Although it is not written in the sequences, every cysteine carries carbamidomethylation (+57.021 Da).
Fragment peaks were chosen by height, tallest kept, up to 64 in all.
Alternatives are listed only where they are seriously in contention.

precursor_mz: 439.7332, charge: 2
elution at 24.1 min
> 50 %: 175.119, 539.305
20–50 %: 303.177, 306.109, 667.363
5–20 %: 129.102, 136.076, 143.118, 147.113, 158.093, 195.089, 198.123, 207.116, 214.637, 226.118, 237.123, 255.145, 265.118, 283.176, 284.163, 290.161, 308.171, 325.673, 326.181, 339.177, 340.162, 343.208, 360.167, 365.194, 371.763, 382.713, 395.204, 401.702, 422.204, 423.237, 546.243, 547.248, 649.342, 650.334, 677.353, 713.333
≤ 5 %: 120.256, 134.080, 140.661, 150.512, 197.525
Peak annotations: 175.119 is y1; 303.177 is y2; 539.305 is y4; 667.363 is y5; 382.713 is y6^2; 340.162 is b3; 158.093 is y1-17; 650.334 is y5-17; 325.673 is y5-17^2; 422.204 is b4-17; 198.123 is int(PQ-28); 226.118 is int(PQ); 365.194 is int(QVH)
Candidate: NPQVHQR, probability 0.95
Formula: C36H59N15O11 | Error: -0.0 ppm | Bond coverage: 5 of 6 | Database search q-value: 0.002 | Taxon: Homo sapiens | Observed mass: 877.452 Da

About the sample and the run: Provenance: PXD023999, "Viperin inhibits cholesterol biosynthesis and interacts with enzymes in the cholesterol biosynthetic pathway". Taxonomy: Homo sapiens. Conditions of this sample: strain: HEK293T; material: cells; genotype: 3x-FLAG-viperin overexpression; treatment: anti-FLAG pull-down; extract: anti-FLAG immunoprecipitation. Cleaved with trypsin. Instrument = Orbitrap Fusion; fragmentation = HCD.